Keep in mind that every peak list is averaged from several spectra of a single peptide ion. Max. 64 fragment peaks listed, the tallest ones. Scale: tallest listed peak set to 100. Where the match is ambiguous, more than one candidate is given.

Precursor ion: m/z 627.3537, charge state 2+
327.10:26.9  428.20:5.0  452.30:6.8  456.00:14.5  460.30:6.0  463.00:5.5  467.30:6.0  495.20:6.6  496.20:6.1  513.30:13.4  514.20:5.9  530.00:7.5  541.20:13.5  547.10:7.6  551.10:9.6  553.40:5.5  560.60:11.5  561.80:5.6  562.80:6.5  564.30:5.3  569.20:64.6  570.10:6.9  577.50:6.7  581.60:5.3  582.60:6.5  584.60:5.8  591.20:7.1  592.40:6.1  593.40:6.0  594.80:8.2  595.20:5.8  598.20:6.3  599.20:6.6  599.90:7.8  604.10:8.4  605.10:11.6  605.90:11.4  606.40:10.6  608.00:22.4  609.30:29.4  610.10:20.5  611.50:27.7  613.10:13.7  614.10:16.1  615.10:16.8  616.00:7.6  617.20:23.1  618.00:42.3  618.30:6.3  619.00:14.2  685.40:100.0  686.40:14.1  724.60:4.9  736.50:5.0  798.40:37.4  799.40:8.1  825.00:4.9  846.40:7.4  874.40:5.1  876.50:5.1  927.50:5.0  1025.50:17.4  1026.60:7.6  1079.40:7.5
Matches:
  VEGGLLPQWVR (0.99)
Chemical formula: C58H92N16O15; Calculated mass: 1252.6928 Da; Matched intensity: 41%; Species: Schizosaccharomyces pombe; Order not fixed by the main ion series: V1-E2, G3-L5, P7-Q8, W9-V10
Ion assignments:
685.40	y5+
569.20	b6+
618.00	parent-H2O++
798.40	y6+
1025.50	y9+
686.40	y5+ iso1
513.30	y9++
551.10	b6-H2O+
799.40	y6+ iso1
1026.60	y9+ iso1
1079.40	b10+
570.10	b6+ iso1
460.30	y3+
428.20	a5+

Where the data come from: Origin (species): Schizosaccharomyces pombe. Frag. method: CID. Fragment tolerance: 0.5 m/z.